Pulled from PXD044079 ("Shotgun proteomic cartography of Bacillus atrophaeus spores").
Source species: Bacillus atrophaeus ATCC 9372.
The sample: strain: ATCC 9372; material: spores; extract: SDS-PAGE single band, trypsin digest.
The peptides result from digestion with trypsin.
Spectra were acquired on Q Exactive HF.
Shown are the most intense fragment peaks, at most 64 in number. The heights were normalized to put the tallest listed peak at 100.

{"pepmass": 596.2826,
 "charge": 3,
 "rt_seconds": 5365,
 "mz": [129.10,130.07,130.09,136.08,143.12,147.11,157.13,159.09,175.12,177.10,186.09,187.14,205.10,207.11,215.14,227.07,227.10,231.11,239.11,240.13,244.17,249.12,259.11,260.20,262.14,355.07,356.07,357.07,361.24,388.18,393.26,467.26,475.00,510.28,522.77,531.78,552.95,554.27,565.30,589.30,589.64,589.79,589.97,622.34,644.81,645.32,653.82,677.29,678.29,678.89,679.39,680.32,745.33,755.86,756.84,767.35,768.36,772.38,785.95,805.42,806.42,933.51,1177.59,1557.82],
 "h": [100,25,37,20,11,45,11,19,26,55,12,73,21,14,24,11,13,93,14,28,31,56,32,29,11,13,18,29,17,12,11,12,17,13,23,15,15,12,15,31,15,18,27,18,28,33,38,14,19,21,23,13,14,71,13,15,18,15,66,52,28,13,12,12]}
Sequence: EFGFEDEKGSNWTLK [0.99]
Theoretical neutral mass: 1785.8210 Da | Precursor mass error: +2.8 ppm | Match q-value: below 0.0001 | Species: Bacillus atrophaeus | Order taken from the database: E1-F2, G3-F4, G9-W12
Ions assigned: 129.10 = y1-H2O+; 130.09 = y1-NH3+; 147.11 = y1+; 159.09 = imm W; 249.12 = a2+; 259.11 = b2-H2O+; 260.20 = y2+; 361.24 = y3+; 467.26 = y8++; 522.77 = y9-H2O++; 531.78 = y9++; 589.30 = y10++; 644.81 = y11-H2O++; 645.32 = y11-H2O++ M+1; 653.82 = y11++; 755.86 = y13++; 805.42 = y7+; 933.51 = y8+; 1177.59 = y10+